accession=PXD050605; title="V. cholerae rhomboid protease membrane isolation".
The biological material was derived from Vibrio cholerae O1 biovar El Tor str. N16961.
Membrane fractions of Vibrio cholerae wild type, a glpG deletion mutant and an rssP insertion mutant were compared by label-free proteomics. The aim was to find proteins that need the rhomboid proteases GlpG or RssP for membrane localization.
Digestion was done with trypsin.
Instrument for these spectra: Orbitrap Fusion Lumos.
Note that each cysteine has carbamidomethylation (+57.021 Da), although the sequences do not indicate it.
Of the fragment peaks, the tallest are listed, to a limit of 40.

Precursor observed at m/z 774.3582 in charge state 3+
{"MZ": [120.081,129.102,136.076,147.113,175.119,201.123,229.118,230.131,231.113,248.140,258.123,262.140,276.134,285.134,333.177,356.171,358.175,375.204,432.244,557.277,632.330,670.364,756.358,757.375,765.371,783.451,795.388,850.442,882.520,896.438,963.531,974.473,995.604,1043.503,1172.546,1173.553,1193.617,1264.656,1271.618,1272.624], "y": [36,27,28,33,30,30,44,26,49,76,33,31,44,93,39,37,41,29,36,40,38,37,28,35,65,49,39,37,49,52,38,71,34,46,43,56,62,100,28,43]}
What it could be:
  M(+15.99)SCINCTDNDVIVLISHTGR, 90%
Chemical formula: C93H157N29O34S3; Bond coverage: 7 of 19; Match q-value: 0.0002; Taxon: Vibrio cholerae; Observed mass: 2320.053 Da
Marked peaks: 175.119 (y1), 557.277 (y5), 670.364 (y6), 783.451 (y7), 850.442 (y15++), 882.520 (y8), 995.604 (y9)
Apparently also in the isolation window: FHATELFSLGAEAR (2+, m/z 774.89): 285.134 (b2), 356.171 (b3), 963.531 (y9), 1193.617 (y11), 1264.656 (y12)